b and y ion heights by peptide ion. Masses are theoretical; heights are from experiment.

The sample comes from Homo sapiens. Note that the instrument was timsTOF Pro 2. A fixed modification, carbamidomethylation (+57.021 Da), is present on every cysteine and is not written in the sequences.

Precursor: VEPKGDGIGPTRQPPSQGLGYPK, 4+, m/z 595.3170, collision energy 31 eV
* 1043.552:43 = y10
* 962.997:42 = y19^2+
* 950.494:9 = b10
* 946.499:21 = y9
* 872.952:74 = b17^2+
* 853.441:26 = b9
* 849.446:39 = y8
* 796.420:50 = b8
* 791.920:98 = y15^2+
* 765.407:7 = b15^2+
* 763.410:47 = y14^2+
* 762.414:45 = y7
* 683.336:63 = b7
* 668.354:60 = b13^2+
* 664.359:82 = y12^2+
* 634.356:100 = y6
* 626.314:19 = b6
* 577.334:73 = y5
* 475.751:59 = b10^2+
* 464.250:69 = y4
* 427.224:55 = b9^2+
* 244.166:64 = y2

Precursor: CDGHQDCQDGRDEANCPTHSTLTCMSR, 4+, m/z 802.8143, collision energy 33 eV
* 1444.496:27 = b12
* 1193.540:6 = y10
* 1116.347:32 = b9
* 1092.492:23 = y9
* 1058.879:36 = b18^2+
* 1046.952:31 = y18^2+
* 959.828:23 = b16^2+
* 955.434:35 = y8
* 879.813:37 = b15^2+
* 868.402:31 = y7
* 822.792:32 = b14^2+
* 767.354:43 = y6
* 725.815:51 = y12^2+
* 722.752:59 = b12^2+
* 713.231:39 = b6
* 654.270:5 = y5
* 645.800:32 = y11^2+
* 598.204:51 = b5
* 546.750:100 = y9^2+
* 470.145:22 = b4
* 333.086:17 = b3

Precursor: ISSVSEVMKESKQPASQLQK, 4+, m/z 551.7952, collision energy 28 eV
* 1114.621:7 = y10
* 1027.589:45 = y9
* 959.009:47 = y17^2+
* 909.475:87 = y16^2+
* 865.959:30 = y15^2+
* 801.438:21 = y14^2+
* 801.414:42 = b15^2+
* 771.436:47 = y7
* 751.903:53 = y13^2+
* 702.367:7 = b7
* 686.383:34 = y12^2+
* 674.383:44 = y6
* 557.814:100 = y10^2+
* 514.298:25 = y9^2+
* 474.256:37 = b5
* 388.255:38 = y3
* 386.222:58 = y7^2+

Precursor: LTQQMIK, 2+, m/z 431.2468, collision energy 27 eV
* 748.402:100 = y6
* 647.354:25 = y5
* 602.297:49 = b5
* 519.296:19 = y4
* 391.237:20 = y3
* 343.198:28 = b3
* 260.197:38 = y2

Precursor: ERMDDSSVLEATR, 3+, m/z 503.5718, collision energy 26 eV
* 1033.462:7 = b9
* 977.490:1 = y9
* 920.378:13 = b8
* 821.309:43 = b7
* 775.431:11 = y7
* 734.277:9 = b6
* 688.399:13 = y6
* 647.245:26 = b5
* 589.330:100 = y5
* 532.218:9 = b4
* 476.246:37 = y4
* 417.191:9 = b3
* 347.204:18 = y3
* 276.167:7 = y2